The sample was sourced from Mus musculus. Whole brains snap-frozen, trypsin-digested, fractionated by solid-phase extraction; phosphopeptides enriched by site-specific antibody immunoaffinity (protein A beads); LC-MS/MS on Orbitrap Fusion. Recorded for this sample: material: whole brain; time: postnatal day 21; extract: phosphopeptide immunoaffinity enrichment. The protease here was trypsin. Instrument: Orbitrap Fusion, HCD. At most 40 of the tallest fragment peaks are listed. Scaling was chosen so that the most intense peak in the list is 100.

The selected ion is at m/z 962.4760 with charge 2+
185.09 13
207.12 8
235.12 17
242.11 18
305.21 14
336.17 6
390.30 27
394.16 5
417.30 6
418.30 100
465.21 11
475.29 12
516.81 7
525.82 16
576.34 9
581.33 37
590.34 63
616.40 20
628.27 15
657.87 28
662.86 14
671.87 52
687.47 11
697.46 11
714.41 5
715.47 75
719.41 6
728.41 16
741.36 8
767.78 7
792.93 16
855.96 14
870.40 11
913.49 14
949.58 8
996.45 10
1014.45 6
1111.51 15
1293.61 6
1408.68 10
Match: [TMTpro]-IPTVPHTEYIEGS[Phospho]P
Chance of being right: 0.99
Formula: C78[13C]7H132N17[15N]2O29P | Mass error: +1.2 ppm | Bonds covered: 9 of 13 | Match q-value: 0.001 | Order not fixed by the main ion series: P2-T3, P5-H6, G12-P14
Labelled peaks:
- 185.09: y2-H3PO4+
- 207.12: int(PH-CO)
- 235.12: int(PH)
- 242.11: y3-H3PO4+
- 305.21: whole tag
- 336.17: int(PHT)
- 390.30: a1+
- 394.16: int(TEY)
- 418.30: b1+
- 465.21: int(PHTE)
- 516.81: b7-H2O++
- 525.82: b7++
- 581.33: b8-H2O++
- 590.34: b8++
- 616.40: b3+
- 628.27: int(PHTEY)
- 662.86: b9-H2O++
- 671.87: b9++
- 687.47: a4+
- 697.46: b4-H2O+
- 715.47: b4+
- 719.41: b10-H2O++
- 728.41: b10++
- 741.36: int(PHTEYI)
- 792.93: b11++
- 855.96: b13-H3PO4++
- 913.49: precursor-H3PO4++
- 949.58: b6+
- 1014.45: y9-H3PO4+
- 1111.51: y10-H3PO4+
- 1408.68: y13-H3PO4+